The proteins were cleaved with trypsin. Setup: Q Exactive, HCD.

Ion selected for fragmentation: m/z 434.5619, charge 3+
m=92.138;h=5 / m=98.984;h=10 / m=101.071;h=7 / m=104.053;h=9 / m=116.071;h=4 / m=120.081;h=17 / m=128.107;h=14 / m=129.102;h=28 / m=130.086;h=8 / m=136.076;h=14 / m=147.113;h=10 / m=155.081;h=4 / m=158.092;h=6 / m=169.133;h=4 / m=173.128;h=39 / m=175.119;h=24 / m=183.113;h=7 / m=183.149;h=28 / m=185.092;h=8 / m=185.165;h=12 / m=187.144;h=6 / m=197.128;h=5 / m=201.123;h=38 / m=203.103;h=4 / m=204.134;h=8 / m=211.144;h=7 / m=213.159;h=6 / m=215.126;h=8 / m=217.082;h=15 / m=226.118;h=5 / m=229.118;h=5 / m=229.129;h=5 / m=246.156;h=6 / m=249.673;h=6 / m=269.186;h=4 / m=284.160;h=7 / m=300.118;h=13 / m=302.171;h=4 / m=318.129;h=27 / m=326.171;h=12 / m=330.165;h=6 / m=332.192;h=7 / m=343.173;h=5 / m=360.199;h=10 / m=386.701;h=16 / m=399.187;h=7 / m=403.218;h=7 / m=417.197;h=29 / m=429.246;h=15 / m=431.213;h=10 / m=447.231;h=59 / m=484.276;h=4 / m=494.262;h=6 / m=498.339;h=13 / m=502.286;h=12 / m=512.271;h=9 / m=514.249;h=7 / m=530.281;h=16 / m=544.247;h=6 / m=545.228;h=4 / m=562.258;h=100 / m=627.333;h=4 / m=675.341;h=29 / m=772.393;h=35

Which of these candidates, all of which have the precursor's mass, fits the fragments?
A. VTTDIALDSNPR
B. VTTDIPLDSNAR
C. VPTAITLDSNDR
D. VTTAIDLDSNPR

The answer is VTTDIPLDSNAR, option B.

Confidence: 99%
Fragment assignments: y1-17 (158.092) | a2 (173.128) | y1 (175.119) | b2-18 (183.113) | internal IP-28 (183.149) | internal TT-18 (185.092) | b2 (201.123) | internal TT (203.103) | internal IP (211.144) | internal TD (217.082) | internal DI (229.118) | y2-17 (229.129) | y2 (246.156) | b3-18 (284.160) | internal TTD-18 (300.118) | b3 (302.171) | internal TTD (318.129) | internal DIP (326.171) | internal TDI (330.165) | y3-17 (343.173) | y3 (360.199) | y7^2+ (386.701) | b4-18 (399.187) | b4 (417.197) | internal TTDI (431.213) | y4 (447.231) | a5 (502.286) | b5-18 (512.271) | b5 (530.281) | y5-18 (544.247) | y5-17 (545.228) | y5 (562.258) | b6 (627.333) | y6 (675.341) | y7 (772.393)